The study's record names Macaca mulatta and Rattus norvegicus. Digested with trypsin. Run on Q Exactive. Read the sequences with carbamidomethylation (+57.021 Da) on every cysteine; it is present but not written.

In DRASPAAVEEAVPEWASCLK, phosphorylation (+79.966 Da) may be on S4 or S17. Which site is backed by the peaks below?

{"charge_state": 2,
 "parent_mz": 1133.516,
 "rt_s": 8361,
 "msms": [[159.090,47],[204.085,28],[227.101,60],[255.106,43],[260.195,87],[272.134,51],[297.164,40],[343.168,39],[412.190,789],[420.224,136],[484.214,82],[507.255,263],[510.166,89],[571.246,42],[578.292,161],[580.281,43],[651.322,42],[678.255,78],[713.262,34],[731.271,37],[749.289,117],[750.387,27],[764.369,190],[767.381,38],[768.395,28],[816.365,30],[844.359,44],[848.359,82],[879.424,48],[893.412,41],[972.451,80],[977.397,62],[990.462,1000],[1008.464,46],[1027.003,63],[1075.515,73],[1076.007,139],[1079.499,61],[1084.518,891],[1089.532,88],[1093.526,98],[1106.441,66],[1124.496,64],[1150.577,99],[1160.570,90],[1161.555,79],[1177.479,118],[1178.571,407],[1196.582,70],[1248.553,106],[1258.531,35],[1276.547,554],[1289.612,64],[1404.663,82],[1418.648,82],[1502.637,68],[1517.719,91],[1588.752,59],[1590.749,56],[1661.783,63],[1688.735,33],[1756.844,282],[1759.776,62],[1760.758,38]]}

The signal assigned to y8 at 990.462, b12 at 1276.547 and y16 at 1756.844 is compatible with S4 and not with S17. It sits on S4: DRAS(+79.97)PAAVEEAVPEWASCLK.

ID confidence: 99%
Assignments: 260.195 is y2; 420.224 is y3; 507.255 is y4; 578.292 is y5; 764.369 is y6; 893.412 is y7; 990.462 is y8; 1089.532 is y9; 1160.570 is y10; 1289.612 is y11; 1418.648 is y12; 1517.719 is y13; 1588.752 is y14; 1756.844 is y16; 272.134 is b2; 343.168 is b3; 510.166 is b4; 678.255 is b6; 749.289 is b7; 848.359 is b8; 977.397 is b9; 1106.441 is b10; 1177.479 is b11; 1276.547 is b12; 1502.637 is b14; 972.451 is y8-H2O; 1027.003 is y19-H3PO4++; 255.106 is b2-NH3; 412.190 is b4-H3PO4; 580.281 is b6-H3PO4; 651.322 is b7-H3PO4; 750.387 is b8-H3PO4; 879.424 is b9-H3PO4; 1008.464 is b10-H3PO4; 1079.499 is b11-H3PO4; 1178.571 is b12-H3PO4; 1258.531 is b12-H2O; 1404.663 is b14-H3PO4; 1590.749 is b15-H3PO4; 1661.783 is b16-H3PO4; 1248.553 is a12; 1084.518 is parent-H3PO4++; 1124.496 is parent-H2O++; 227.101 is internal-PE; 484.214 is internal-PEWA; 571.246 is internal-PEWAS; 731.271 is internal-PEWASC; 159.090 is imm. W